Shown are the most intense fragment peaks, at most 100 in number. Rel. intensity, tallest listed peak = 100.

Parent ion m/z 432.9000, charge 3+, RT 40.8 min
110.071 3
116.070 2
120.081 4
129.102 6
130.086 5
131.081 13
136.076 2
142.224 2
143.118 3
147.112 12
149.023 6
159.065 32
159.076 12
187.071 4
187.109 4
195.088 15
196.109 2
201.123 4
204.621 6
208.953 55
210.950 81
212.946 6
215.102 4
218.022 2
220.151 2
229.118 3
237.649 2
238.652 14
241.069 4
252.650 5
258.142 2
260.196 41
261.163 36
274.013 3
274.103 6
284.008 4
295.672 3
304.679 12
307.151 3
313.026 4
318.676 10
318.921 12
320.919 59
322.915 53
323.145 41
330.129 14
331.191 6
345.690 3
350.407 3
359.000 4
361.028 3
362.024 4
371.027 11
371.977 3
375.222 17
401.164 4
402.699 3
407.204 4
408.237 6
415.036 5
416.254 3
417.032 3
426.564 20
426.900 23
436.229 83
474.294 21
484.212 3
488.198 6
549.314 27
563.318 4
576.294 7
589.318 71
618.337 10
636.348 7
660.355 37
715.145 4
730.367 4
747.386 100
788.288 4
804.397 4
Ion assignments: 147.112 y1 | 260.196 y2 | 375.222 y3 | 474.294 y4 | 237.649 y4++ | 589.318 y5 | 660.355 y6 | 747.386 y7 | 195.088 b2 | 323.145 b3 | 436.229 b4 | 549.314 b5 | 636.348 b6 | 318.676 b6++ | 129.102 y1-H2O | 130.086 y1-NH3 | 730.367 y7-NH3 | 618.337 b6-H2O | 804.397 b8-H2O | 402.699 b8-H2O++ | 408.237 a4 | 426.564 precursor-H2O+++ | 131.081 internal SA-CO | 159.076 internal SA | 187.071 internal AD | 187.109 internal DV-CO | 201.123 internal LS | 215.102 internal DV | 229.118 internal DI | 274.103 internal SAD | 330.129 internal DVD | 401.164 internal ADVD | 110.071 immonium H | 426.900 precursor-H2O+++ iso1
Call: GHQLLSADVDIK at M+1
Confidence: 90%
PTMs: none | Formula: C56H94N16O19 | Calculated monoisotopic mass: 1294.6881 Da | Intensity explained: 56% | Protein: Vesicle-fusing ATPase (NSF, P46459) | Organism: Homo sapiens | Observed mass: 1295.678 Da (M+1 peak) | Order not shown by the fragments: G1-H2

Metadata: Origin (species): Homo sapiens. The sample was digested using trypsin. Fragmentation mode: HCD.